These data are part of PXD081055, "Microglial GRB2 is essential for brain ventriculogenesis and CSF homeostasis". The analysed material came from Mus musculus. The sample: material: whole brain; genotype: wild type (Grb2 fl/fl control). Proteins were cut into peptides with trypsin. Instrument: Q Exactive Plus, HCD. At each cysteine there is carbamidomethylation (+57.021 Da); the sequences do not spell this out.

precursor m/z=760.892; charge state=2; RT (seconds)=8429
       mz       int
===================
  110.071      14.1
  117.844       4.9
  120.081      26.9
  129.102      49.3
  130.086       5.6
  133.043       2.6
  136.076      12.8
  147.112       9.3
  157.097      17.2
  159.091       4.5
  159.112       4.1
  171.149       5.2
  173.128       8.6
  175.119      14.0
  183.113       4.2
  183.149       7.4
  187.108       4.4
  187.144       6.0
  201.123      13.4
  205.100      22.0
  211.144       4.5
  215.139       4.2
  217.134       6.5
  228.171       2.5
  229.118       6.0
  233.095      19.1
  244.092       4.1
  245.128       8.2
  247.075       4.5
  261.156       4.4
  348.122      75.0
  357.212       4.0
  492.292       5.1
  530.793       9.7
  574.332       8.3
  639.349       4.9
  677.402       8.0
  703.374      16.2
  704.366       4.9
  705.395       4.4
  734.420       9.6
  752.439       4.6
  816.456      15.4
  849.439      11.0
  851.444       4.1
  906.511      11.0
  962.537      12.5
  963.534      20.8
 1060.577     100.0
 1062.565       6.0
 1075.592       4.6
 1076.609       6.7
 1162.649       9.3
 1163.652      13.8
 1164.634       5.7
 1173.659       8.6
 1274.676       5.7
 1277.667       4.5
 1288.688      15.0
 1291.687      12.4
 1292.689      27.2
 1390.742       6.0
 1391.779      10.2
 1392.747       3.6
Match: TMDLPFLETNALR
Match confidence: 99%
Modifications: none
Monoisotopic mass: 1519.7705 Da
Explained intensity: 52%
Bond coverage: 8 of 12
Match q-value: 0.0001
Protein's organism: Mus musculus
Precursor neutral mass: 1519.769 Da
Fragment assignments: imm(F) at 120.081 | y1 at 175.119 | internal-LP-CO at 183.149 | internal-DL-CO at 201.123 | a2 at 205.100 | internal-LP at 211.144 | internal-PF-CO at 217.134 | internal-DL at 229.118 | b2 at 233.095 | internal-PF at 245.128 | internal-MD at 247.075 | b3 at 348.122 | y9++ at 530.793 | y5 at 574.332 | y6 at 703.374 | y7 at 816.456 | y8 at 963.534 | y9 at 1060.577 | y10 at 1173.659 | y11 at 1288.688
Apparently also in the isolation window: KVESLLDELAFVR [z=2] - b2 at 228.171 | b3 at 357.212 | y4 at 492.292 | y6 at 734.420 | y10 at 1162.649 | y11 at 1291.687